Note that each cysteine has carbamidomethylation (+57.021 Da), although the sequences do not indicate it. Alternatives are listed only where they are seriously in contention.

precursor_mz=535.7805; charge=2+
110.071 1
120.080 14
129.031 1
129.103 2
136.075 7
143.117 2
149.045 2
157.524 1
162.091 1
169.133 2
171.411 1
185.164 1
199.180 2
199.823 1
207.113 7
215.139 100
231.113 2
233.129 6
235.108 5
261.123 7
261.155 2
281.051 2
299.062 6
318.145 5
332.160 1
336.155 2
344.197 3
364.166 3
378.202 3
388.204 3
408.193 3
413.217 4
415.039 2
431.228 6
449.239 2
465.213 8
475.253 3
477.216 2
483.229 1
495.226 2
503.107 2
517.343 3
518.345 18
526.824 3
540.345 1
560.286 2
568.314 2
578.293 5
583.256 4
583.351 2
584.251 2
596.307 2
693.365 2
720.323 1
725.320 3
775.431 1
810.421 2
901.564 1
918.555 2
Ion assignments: 120.080 (F immonium), 136.075 (Y immonium), 207.113 (a2), 215.139 (y2), 233.129 (internal-PY-CO), 235.108 (b2), 261.123 (internal-PY), 318.145 (internal-SFT-H2O), 336.155 (internal-SFT), 364.166 (b3-H2O), 378.202 (y3), 449.239 (internal-SFTL), 465.213 (b4-H2O), 475.253 (y4), 483.229 (b4), 568.314 (a5), 578.293 (b5-H2O), 596.307 (b5), 693.365 (b6)
Match: FSFTLPYPV (prob. 0.98)
Elemental formula: C55H75N9O13 | Calculated monoisotopic mass: 1069.5484 Da | Error: -1.9 ppm | Precursor neutral mass: 1069.546 Da | Termini: one end was not made by the enzyme | Residues whose order the peaks leave open: F1-S2, F3-T4, P8-V9

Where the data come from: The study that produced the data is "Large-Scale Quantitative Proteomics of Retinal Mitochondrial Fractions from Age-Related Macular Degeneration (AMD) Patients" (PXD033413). Species sampled: Homo sapiens. Sample details: material: retinal pigment epithelium, organelle-enriched fraction; clinical group: early AMD (Minnesota Grading System stage 2). Digestion protease: trypsin. Recorded on Orbitrap Fusion Lumos.